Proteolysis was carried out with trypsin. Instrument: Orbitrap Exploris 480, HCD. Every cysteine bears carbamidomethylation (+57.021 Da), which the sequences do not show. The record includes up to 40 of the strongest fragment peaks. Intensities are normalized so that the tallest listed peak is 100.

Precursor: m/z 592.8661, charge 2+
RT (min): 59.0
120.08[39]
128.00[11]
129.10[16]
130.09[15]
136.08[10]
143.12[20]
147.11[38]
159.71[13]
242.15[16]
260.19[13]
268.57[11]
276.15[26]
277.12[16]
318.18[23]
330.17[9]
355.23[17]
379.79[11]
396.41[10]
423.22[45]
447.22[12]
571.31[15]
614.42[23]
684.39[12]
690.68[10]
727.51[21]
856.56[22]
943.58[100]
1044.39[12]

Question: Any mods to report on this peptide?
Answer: The answer is no.

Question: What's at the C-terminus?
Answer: K, lysine.

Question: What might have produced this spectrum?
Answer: AGISELIQIIK
Confidence in the match: firm, 99%

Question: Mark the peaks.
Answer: 147.11 -> y1 | 260.19 -> y2 | 614.42 -> y5 | 727.51 -> y6 | 856.56 -> y7 | 943.58 -> y8 | 242.15 -> b3 | 571.31 -> b6 | 684.39 -> b7 | 129.10 -> y1-H2O | 130.09 -> y1-NH3 | 355.23 -> internal LIQ